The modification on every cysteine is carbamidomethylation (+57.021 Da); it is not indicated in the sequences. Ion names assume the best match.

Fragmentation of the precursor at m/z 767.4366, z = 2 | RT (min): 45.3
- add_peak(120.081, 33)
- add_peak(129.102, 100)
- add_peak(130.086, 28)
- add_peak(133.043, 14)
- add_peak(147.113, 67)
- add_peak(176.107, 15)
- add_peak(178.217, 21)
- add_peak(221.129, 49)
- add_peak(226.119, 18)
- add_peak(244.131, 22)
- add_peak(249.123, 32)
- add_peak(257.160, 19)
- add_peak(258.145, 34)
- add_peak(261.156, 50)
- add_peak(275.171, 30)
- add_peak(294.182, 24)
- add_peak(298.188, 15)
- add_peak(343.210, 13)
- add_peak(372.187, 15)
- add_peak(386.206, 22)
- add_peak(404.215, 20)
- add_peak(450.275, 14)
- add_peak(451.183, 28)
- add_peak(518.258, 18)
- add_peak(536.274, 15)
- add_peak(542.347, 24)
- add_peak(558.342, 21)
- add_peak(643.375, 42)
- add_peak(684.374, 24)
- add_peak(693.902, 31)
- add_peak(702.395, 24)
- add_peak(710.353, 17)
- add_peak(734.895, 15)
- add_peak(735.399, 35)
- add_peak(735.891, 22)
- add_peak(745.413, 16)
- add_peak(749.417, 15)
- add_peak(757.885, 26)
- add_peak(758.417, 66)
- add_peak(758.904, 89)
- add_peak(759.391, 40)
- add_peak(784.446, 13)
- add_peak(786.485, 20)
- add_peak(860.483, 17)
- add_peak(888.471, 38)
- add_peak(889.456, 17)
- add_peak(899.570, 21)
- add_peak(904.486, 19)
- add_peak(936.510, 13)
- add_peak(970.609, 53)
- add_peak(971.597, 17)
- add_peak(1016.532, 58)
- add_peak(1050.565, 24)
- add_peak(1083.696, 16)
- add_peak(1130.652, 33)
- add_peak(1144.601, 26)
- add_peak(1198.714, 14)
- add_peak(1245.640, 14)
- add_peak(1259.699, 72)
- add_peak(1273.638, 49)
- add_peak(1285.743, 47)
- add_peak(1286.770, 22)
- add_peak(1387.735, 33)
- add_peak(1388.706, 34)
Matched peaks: 147.113 (y(1)+ +K) | 275.171 (y(2)+ +Q) | 404.215 (y(3)+ +E) | 786.485 (y(6)+ +RLL) | 899.570 (y(7)+ +L) | 970.609 (y(8)+ +A) | 1083.696 (y(9)+ +I) | 542.347 (y(9)++) | 1198.714 (y(10)+ +D) | 1285.743 (y(11)+ +S) | 643.375 (y(11)++) | 693.902 (y(12)++ +T) | 249.123 (b(2)+ +FT) | 451.183 (b(4)+ +SD) | 904.486 (b(8)+) | 1130.652 (b(10)+ +LL) | 1259.699 (b(11)+ +E) | 1387.735 (b(12)+ +Q) | 129.102 (y(1)-H2O+) | 130.086 (y(1)-NH3+) | 257.160 (y(2)-H2O+) | 258.145 (y(2)-NH3+) | 386.206 (y(3)-H2O+) | 221.129 (a(2)+) | 758.417 (parent-H2O++) | 120.081 (imm(F)) | 971.597 (y(8)+ isotope)
Peptide: FTSDIALRLLEQK
Reliability: 99%
Close rivals: nothing close
Modified residues: none | Formula: C69H116N18O21 | Calculated monoisotopic mass: 1532.8562 Da | Precursor mass error: +1.6 ppm | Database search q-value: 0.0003 | Precursor neutral mass: 1532.859 Da | Specificity: one end was not made by the enzyme

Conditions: MS2 spectra: HCD, acquired on Orbitrap Fusion ETD. Material: synthetic peptides.